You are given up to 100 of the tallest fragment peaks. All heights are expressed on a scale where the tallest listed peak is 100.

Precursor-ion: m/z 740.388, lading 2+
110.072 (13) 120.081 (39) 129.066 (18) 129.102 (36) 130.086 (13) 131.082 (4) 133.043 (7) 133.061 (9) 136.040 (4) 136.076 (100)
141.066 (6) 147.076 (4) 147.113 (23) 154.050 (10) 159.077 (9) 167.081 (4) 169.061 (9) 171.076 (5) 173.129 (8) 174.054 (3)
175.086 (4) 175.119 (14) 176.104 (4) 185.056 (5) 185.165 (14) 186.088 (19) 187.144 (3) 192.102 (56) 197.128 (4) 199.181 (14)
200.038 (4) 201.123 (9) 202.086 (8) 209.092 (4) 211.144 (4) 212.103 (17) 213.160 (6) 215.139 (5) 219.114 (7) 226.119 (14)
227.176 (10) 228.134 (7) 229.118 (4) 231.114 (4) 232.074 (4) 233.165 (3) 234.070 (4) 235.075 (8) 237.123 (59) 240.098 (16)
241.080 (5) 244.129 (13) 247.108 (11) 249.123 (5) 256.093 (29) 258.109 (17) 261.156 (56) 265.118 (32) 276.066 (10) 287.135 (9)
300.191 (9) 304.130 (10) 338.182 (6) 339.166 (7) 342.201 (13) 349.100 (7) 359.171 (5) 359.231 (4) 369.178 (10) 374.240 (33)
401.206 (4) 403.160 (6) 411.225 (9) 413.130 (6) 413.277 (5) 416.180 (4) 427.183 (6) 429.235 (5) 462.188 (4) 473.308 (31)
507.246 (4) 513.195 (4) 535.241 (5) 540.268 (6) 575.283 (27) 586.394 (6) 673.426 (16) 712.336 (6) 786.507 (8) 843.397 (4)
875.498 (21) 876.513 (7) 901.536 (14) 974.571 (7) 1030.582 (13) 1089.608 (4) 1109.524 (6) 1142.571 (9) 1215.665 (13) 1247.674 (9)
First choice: YTGQEDLSIVINK
Match probability: 99%
Modifications: none; Monoisotopic mass: 1478.7617 Da; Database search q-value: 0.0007; Precursor neutral mass: 1478.761 Da; Peptide ends: one end was not made by the enzyme; Order not fixed by the main ion series: Y1-T2, G3-Q4
Assigned peaks: 129.102 = y1-H2O | 130.086 = y1-NH3 | 136.076 = immonium Y | 147.113 = y1 | 237.123 = a2 | 244.129 = y2-NH3 | 247.108 = b2-H2O | 261.156 = y2 | 265.118 = b2 | 287.135 = internal-TGQ | 300.191 = internal-SIV | 304.130 = b3-H2O | 374.240 = y3 | 413.277 = internal-LSIV | 416.180 = internal-TGQE | 429.235 = internal-DLSI | 473.308 = y4 | 586.394 = y5 | 673.426 = y6 | 786.507 = y7 | 901.536 = y8 | 1030.582 = y9 | 1215.665 = y11

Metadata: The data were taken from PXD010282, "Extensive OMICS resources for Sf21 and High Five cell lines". Species listed for the study: Spodoptera frugiperda and Trichoplusia ni. Sample conditions: strain: Sf21; material: cells; extract: tryptic peptides, high pH reversed-phase prefractionated; method: MaxQuant Andromeda peak list, HCD FTMS. Digest: trypsin. Multiply charged fragments may be listed at their singly charged m/z, since the data were charge-deconvoluted.